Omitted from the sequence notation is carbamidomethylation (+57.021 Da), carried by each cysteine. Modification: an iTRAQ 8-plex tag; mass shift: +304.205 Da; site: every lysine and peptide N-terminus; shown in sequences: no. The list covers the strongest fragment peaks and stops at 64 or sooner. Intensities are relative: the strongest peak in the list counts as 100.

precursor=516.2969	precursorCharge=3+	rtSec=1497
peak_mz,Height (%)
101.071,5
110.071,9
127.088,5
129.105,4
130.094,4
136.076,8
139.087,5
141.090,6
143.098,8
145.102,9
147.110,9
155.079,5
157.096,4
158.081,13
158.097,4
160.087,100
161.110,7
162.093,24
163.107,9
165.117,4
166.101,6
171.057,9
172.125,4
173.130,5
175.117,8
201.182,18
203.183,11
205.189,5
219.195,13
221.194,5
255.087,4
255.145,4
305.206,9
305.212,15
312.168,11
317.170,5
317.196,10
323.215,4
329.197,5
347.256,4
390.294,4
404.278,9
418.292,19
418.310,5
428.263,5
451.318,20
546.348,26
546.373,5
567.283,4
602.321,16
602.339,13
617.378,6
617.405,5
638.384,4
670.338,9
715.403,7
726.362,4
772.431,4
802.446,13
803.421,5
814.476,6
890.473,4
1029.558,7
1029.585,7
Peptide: LQAQSLSSVGPR
Probability correct: 0.99
Formula: C59[13C]7H115N20[15N]O21
Calculated monoisotopic mass: 1545.8782 Da
Precursor error: -6.0 ppm
Matched intensity: 25%
Bonds covered: 9 of 11
Protein's organism: Mus musculus
Measured neutral mass: 1545.869 Da
Order not fixed by the main ion series: G10-P11
Ions assigned:
175.117	y1
329.197	y3
428.263	y4
602.321	y6
715.403	y7
802.446	y8
418.292	b1
546.348	b2
617.378	b3
255.145	y2-NH3
312.168	y3-NH3
814.476	b5-H2O
390.294	a1
101.071	immonium Q
305.212	cleaved tag

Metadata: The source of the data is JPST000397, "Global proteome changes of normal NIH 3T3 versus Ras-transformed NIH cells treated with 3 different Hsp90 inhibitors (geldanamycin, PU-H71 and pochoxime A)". Sample: Mus musculus. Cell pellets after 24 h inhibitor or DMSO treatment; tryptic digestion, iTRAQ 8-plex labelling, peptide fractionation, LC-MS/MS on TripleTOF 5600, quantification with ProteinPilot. Experimental condition: material: cultured fibroblast cells; time: 24 h treatment; medium: DMEM with 10% fetal bovine serum; mixed in run: normal NIH-3T3 and Ras-transformed NIH-3T3 cells treated with vehicle (DMSO), geldanamycin, PU-H71 or pochoxime A. Peptides were generated by digestion with trypsin. Data were collected on TripleTOF 5600.